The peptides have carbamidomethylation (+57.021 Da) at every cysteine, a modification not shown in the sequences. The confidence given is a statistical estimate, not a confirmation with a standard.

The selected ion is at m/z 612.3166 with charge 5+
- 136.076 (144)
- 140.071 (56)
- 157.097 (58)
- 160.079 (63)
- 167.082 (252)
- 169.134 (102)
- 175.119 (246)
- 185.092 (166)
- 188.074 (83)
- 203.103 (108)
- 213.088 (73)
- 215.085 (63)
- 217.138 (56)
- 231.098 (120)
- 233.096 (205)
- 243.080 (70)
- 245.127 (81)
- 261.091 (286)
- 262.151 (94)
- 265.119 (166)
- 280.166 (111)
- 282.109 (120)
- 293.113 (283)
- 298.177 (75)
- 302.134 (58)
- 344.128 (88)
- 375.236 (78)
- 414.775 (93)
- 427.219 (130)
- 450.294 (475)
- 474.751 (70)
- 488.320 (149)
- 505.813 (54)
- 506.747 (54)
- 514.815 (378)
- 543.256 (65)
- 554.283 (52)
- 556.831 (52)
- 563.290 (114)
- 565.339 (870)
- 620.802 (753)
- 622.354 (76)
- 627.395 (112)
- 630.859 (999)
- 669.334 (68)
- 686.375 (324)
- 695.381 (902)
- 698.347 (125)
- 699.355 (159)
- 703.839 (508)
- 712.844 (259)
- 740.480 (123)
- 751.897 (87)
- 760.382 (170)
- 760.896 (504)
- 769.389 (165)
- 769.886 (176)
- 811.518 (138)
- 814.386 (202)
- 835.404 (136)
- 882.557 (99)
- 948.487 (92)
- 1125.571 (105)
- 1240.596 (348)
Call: YEIHRDPTLDPSLMEMTEAALRLLSR [very high]
PTMs: none; Theoretical neutral mass: 3056.5423 Da; Bond coverage: 20 of 25; Source protein: Intestinal-type alkaline phosphatase (ALPI, P09923); Location: 295-320; Precursor neutral mass: 3056.547 Da; Order not fixed by the main ion series: Y1-E2, I3-H4, P7-T8, A20-R22
Peak annotations:
- 136.076 (144) <imm. Y>
- 140.071 (56) <?>
- 157.097 (58) <int PS-CO>
- 160.079 (63) <?>
- 167.082 (252) <int PS-H2O>
- 169.134 (102) <?>
- 175.119 (246) <y1+>
- 185.092 (166) <int PS>
- 188.074 (83) <?>
- 203.103 (108) <int TE-CO>
- 213.088 (73) <int DP>
- 215.085 (63) <int MT-H2O>
- 217.138 (56) <?>
- 231.098 (120) <int TE>
- 233.096 (205) <int MT>
- 243.080 (70) <int ME-H2O>
- 245.127 (81) <y2-NH3+>
- 261.091 (286) <int ME>
- 262.151 (94) <y2+>
- 265.119 (166) <a2+>
- 280.166 (111) <int PSL-H2O>
- 282.109 (120) <?>
- 293.113 (283) <b2+>
- 298.177 (75) <int PSL>
- 302.134 (58) <int TEA>
- 344.128 (88) <?>
- 375.236 (78) <y3+>
- 414.775 (93) <y7++>
- 427.219 (130) <int DPTL>
- 450.294 (475) <y8++>
- 474.751 (70) <?>
- 488.320 (149) <y4+>
- 505.813 (54) <y9-H2O++>
- 506.747 (54) <b8++>
- 514.815 (378) <y9++>
- 543.256 (65) <b4+>
- 554.283 (52) <b9-H2O++>
- 556.831 (52) <y10-NH3++>
- 563.290 (114) <b9++>
- 565.339 (870) <y10++>
- 620.802 (753) <b10++>
- 622.354 (76) <?>
- 627.395 (112) <y5-NH3+>
- 630.859 (999) <y11++>
- 669.334 (68) <b11++>
- 686.375 (324) <y12-H2O++>
- 695.381 (902) <y12++>
- 698.347 (125) <?>
- 699.355 (159) <b5+>
- 703.839 (508) <b12-H2O++>
- 712.844 (259) <b12++>
- 740.480 (123) <y6-NH3+>
- 751.897 (87) <y13-H2O++>
- 760.382 (170) <b13-H2O++>
- 760.896 (504) <y13++>
- 769.389 (165) <b13++>
- 769.886 (176) <b13++ 13C>
- 811.518 (138) <y7-NH3+>
- 814.386 (202) <b6+>
- 835.404 (136) <?>
- 882.557 (99) <y8-NH3+>
- 948.487 (92) <?>
- 1125.571 (105) <b9+>
- 1240.596 (348) <b10+>

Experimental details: Source species: Homo sapiens. Digestion was done with trypsin. Fragmentation = HCD.